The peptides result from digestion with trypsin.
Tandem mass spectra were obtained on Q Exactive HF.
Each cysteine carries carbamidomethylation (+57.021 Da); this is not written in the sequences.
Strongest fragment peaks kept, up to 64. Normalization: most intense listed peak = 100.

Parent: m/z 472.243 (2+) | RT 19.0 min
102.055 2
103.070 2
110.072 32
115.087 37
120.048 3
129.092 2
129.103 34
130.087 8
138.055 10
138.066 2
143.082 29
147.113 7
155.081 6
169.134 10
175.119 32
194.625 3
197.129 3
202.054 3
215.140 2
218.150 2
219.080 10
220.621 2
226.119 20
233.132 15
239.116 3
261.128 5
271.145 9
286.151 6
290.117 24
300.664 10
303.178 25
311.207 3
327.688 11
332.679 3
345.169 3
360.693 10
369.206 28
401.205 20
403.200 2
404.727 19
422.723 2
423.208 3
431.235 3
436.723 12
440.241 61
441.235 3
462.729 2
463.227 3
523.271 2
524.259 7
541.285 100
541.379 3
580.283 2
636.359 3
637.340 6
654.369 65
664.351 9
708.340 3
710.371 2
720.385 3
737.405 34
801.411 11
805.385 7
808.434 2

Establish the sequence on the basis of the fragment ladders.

The uncharged mass of the precursor at m/z 472.243 (2+) is 942.471 Da.

y ladder (C-terminus first), start = water + proton (19.018):
y1 175.119: +156.101 = R
y2 303.178: +128.059 = Q
y3 440.241: +137.063 = H
y4 541.285: +101.044 = T
y5 654.369: +113.084 = L/I
y6 801.411: +147.042 = M(+15.99)
Intact peptide (MH+) less the final y ion: 142.07 = maybe A + A

Stepping through the b ions from the N-terminus, beginning from a proton (1.007):
b2 143.082: +142.075 = maybe A + A
b3 290.117: +147.035 = M(+15.99)
b4 403.200: +113.083 = L/I

Together the steps give <gap 142.075>M[Oxidation]LTHQR, with each open stretch written as its mass. L is written for L/I.

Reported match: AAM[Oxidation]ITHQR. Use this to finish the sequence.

The gap of 142.075 is AA, calculated 142.074.
Total: 942.471 Da calculated, 942.471 Da from the precursor.

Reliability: 0.99
Peak assignments: 110.07: immonium H, 115.09: a2, 143.08: b2, 175.12: y1, 197.13: internal-IT-H2O, 215.14: internal-IT, 219.08: internal-AM[Oxidation], 226.12: b3-CH4SO, 233.13: internal-M[Oxidation]I-CO, 239.12: internal-TH, 261.13: internal-M[Oxidation]I, 271.15: y4²⁺, 286.15: y2-NH3, 290.12: b3, 303.18: y2, 327.69: y5²⁺, 369.21: y6-CH4SO²⁺, 401.21: y6²⁺, 403.20: b4, 404.73: y7-CH4SO²⁺, 423.21: y3-NH3, 436.72: y7²⁺, 440.24: y3, 523.27: y4-H2O, 524.26: y4-NH3, 541.29: y4, 636.36: y5-H2O, 637.34: y5-NH3, 654.37: y5, 737.41: y6-CH4SO, 801.41: y6